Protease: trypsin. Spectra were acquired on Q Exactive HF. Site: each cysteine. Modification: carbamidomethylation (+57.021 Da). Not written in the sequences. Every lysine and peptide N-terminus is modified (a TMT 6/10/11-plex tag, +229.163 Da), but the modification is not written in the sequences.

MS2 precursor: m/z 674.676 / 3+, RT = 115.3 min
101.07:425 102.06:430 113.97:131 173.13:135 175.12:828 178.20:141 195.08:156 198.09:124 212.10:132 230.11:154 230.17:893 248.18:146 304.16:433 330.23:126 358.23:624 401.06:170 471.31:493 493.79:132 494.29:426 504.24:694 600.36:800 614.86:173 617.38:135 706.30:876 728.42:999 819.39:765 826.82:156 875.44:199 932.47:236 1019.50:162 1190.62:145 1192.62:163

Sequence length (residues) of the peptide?
Length: 15 residues.

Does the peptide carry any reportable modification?
Yes: oxidation on M5.

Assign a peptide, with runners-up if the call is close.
{"QIEQM[+15.9949]QSLISDAEER": "99%"}

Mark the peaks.
101.07 (immonium Q) | 102.06 (immonium E) | 175.12 (y1) | 230.17 (intact tag) | 304.16 (y2) | 330.23 (a1) | 358.23 (b1) | 471.31 (b2) | 504.24 (y4) | 600.36 (b3) | 706.30 (y6) | 728.42 (b4) | 819.39 (y7) | 932.47 (y8) | 1019.50 (y9)

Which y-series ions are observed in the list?
y1, y2, y4, y6, y7, y8 and y9.